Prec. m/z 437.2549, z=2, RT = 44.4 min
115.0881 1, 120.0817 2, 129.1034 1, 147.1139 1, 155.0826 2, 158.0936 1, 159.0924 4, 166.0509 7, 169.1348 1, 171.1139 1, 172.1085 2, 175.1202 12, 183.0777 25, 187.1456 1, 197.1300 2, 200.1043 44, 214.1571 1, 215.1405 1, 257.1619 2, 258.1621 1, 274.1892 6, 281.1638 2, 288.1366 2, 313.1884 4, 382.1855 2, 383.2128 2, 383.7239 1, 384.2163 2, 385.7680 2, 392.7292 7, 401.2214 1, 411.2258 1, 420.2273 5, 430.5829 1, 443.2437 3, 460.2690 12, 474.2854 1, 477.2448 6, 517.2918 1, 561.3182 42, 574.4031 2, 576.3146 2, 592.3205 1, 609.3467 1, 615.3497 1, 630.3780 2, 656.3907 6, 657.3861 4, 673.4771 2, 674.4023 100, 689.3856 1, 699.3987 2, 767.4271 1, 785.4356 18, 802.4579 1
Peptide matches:
1) AQLTWVR (99%)
Modifications: none | Precursor mass error: +9.6 ppm | Intensity explained: 83% | Protein: Macrophage receptor MARCO (MARCO, Q9UEW3) | Location: 118-124 | Organism: Homo sapiens | Precursor neutral mass: 872.495 Da | Residues whose order the peaks leave open: none
Fragment annotation: y1-NH3+ 158.09, immonium W 159.09, a2+ 172.11, y1+ 175.12, b2-NH3+ 183.08, int(LT-CO) 187.15, int(LT-H2O) 197.13, b2+ 200.10, int(LT) 215.14, y2-NH3+ 257.16, y2+ 274.19, y4++ 281.16, int(TW) 288.14, b3+ 313.19, int(LTW-H2O) 383.21, y6-H2O++ 392.73, int(LTW) 401.22, y3-NH3+ 443.24, y3+ 460.27, y4+ 561.32, y5-H2O+ 656.39, y5+ 674.40, y6-NH3+ 785.44, y6+ 802.46

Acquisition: This sample is of Homo sapiens origin. Fragmentation | HCD.